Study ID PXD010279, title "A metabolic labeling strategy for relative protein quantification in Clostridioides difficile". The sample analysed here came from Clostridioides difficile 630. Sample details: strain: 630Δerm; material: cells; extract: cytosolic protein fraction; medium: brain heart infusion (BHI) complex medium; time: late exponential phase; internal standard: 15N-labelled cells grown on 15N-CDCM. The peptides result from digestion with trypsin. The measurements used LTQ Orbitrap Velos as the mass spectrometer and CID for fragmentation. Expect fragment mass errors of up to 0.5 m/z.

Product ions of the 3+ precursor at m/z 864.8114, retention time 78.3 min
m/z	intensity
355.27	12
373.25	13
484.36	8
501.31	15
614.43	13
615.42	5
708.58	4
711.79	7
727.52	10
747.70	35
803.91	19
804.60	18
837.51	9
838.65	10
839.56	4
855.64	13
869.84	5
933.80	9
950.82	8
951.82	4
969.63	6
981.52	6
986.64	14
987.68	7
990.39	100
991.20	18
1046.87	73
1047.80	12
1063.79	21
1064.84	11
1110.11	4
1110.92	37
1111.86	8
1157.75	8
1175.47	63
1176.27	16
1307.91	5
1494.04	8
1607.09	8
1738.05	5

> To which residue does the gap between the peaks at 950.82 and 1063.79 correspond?
The interval measures 112.97 and matches leucine or isoleucine (L/I), residue mass 113.08.

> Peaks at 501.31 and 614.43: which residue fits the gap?
Here the gap is 113.12, a match for leucine or isoleucine (L/I) with its residue mass of 113.08.

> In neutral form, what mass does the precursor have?
Mass (neutral) 2591.412 Da, computed as (m/z − 1.00728) × 3.

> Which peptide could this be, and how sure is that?
IPVLATLELLDEDALMQILQEPK (secure)

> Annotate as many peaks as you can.
990.39 [b(18)++], 1046.87 [b(19)++], 1175.47 [b(21)++], 1110.92 [b(20)++], 747.70 [b(14)++], 1063.79 [b(10)], 803.91 [b(15)++], 501.31 [y(4)], 986.64 [y(8)], 614.43 [y(5)], 373.25 [y(3)], 855.64 [y(7)], 355.27 [y(3)-H2O], 1064.84 [b(10) 13C], 838.65 [y(7)-NH3], 727.52 [y(6)], 933.80 [b(17)++], 837.51 [b(8)], 1494.04 [b(14)], 484.36 [y(4)-NH3], 950.82 [b(9)], 1607.09 [b(15)], 711.79 [b(13)++], 987.68 [y(8) 13C], 969.63 [y(8)-NH3], 1738.05 [b(16)], 1307.91 [b(12)], 615.42 [y(5) 13C], 708.58 [b(7)], 951.82 [b(9) 13C], 839.56 [y(7)-NH3 13C]

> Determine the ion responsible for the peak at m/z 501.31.
For m/z 501.31, the assignment is y(4): the last 4 residues (QEPK), charge 1+.

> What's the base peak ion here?
The signal at m/z 990.39 corresponds to b(18)++, namely the first 18 residues (IPVLATLELLDEDALMQI), charge 2+.